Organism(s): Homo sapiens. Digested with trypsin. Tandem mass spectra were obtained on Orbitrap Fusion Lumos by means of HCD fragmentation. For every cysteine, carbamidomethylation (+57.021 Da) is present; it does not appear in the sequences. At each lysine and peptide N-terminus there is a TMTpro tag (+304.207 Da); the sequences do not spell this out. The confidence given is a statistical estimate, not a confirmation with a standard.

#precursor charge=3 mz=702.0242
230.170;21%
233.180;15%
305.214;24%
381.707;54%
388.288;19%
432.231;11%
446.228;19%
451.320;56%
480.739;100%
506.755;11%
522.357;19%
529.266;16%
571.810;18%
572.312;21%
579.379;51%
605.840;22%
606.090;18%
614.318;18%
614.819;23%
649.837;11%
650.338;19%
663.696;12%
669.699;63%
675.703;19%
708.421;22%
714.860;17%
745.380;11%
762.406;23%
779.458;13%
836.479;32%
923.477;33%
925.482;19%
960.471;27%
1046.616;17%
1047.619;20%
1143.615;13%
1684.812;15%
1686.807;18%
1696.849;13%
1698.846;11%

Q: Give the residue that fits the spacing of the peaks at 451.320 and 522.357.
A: The gap amounts to 71.037; the matching residue is alanine (A) at residue mass 71.037.

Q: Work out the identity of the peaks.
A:
480.739,b6-H3PO4++
451.320,y1
381.707,b4++
579.379,y3
836.479,y6
960.471,b6-H3PO4
305.214,tag ion
614.819,b9-H3PO4++ isotope
762.406,b4
708.421,y4
1047.619,y8 isotope
446.228,b5++
522.357,y2
614.318,b9-H3PO4++
1046.616,y8
529.266,b7-H3PO4++
779.458,y5
745.380,b4-NH3
649.837,b10-H3PO4++

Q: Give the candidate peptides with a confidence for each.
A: ERGDES(ph)PLGAEGAK
Match confidence: 0.99

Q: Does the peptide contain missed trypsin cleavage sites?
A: 1 missed, following R2.

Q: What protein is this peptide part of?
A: Paralemmin-3 (PALM3, A6NDB9), residues 370 to 383.

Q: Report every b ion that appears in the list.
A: b4 and b5.

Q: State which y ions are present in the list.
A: y1, y2, y3, y4, y5, y6 and y8.